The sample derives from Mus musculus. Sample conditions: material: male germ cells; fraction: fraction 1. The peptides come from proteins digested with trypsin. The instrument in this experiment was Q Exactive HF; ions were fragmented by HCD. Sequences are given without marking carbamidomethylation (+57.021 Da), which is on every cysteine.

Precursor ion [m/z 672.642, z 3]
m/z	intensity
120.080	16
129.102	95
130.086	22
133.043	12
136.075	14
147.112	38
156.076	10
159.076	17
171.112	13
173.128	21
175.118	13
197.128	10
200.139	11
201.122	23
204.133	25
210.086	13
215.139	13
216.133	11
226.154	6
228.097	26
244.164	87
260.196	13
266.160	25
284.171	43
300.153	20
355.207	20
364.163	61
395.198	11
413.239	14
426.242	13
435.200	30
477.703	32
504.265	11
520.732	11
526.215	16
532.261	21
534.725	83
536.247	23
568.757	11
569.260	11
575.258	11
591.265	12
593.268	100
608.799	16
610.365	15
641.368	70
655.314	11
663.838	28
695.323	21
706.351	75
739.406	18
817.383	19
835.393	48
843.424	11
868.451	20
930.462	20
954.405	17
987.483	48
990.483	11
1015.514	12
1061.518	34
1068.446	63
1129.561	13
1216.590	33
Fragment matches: y1 147.112 | y2 204.133 | y3 364.163 | y4 435.200 | y5 536.247 | y6 593.268 | y7 706.351 | y8 835.393 | b2 159.076 | b4 395.198 | b5 532.261 | b6 695.323 | b9 954.405 | b9(2+) 477.703 | b10 1068.446 | b10(2+) 534.725 | b11(2+) 591.265 | y1-H2O 129.102 | y1-NH3 130.086 | y6-H2O 575.258 | y8-H2O 817.383 | y9-H2O 930.462 | b10-NH3(2+) 526.215 | a5 504.265 | internal LG 171.112 | internal ELG 300.153 | internal IELG 413.239 | imm C(cam) 133.043 | imm Y 136.075
Candidates, best first:
* TGVHHYSGN[+0.9840]NIELGTACGK - 95%
Modified residues: deamidation on N9; Elemental formula: C84H130N26O30S; Monoisotopic mass: 2014.9167 Da; Cleavages seen: 14 of 18; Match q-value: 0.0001; Source protein: Large ribosomal subunit protein eL30 (Rpl30, P62889); Residues: 69-87; Protein's organism: Mus musculus